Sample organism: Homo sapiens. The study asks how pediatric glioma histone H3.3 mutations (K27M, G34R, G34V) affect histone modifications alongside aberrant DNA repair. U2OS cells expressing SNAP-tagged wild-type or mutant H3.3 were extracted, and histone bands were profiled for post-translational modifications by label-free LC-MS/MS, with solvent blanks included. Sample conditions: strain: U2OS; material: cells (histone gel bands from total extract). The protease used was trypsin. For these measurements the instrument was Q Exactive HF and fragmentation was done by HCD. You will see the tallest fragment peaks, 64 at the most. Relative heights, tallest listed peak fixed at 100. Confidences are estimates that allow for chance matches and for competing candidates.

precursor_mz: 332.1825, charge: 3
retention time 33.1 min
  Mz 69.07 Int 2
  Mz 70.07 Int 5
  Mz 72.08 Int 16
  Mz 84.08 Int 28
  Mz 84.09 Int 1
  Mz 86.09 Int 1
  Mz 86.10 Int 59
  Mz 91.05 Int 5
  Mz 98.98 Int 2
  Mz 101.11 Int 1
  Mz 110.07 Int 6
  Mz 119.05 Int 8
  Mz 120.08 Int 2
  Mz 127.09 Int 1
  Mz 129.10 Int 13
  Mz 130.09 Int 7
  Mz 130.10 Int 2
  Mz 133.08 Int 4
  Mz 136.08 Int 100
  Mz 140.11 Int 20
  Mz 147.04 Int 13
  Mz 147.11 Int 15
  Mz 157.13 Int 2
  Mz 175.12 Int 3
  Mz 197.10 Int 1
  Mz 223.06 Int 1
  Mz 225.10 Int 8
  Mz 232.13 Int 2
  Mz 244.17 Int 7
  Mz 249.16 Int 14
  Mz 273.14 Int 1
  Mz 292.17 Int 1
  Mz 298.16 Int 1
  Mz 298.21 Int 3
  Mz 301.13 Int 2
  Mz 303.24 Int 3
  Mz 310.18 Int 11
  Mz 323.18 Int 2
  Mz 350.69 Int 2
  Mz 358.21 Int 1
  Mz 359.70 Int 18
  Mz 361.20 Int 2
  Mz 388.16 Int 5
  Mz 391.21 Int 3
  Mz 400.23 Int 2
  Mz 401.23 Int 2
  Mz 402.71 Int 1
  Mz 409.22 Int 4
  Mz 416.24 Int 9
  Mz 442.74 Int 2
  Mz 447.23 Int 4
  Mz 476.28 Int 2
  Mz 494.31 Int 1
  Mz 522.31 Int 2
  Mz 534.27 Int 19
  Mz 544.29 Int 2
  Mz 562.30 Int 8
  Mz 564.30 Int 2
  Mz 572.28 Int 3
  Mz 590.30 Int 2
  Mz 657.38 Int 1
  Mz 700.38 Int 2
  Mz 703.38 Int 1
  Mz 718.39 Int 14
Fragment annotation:
imm. K-NH3: 84.08
imm. L/I: 86.10
imm. K: 101.11
imm. H: 110.07
y_1-H2O+: 129.10
y_1-NH3+: 130.09
imm. Y: 136.08
y_1+: 147.11
int. SH-CO: 197.10
int. SH: 225.10
a_2+: 249.16
int. HY-CO: 273.14
y_2-H2O+: 292.17
int. IK(prop): 298.21
int. HY: 301.13
y_2+: 310.18
y_5-H2O++: 350.69
y_5++: 359.70
int. SHY: 388.16
int. K(prop)SH-H2O: 391.21
int. K(prop)SH: 409.22
y_6++: 416.24
y_3+: 447.23
int. IK(prop)SH: 522.31
y_4+: 534.27
int. K(prop)SHY: 572.28
y_5-H2O+: 700.38
y_5+: 718.39
Proposed peptide: YIK(prop)SHYK [0.85]
Formula: C48H71N11O12
Calculated monoisotopic mass: 993.5284 Da
Precursor error: -2.7 ppm
From protein: Histone H1.0 (H1-0, P07305)
Organism: Homo sapiens
Precursor neutral mass: 993.526 Da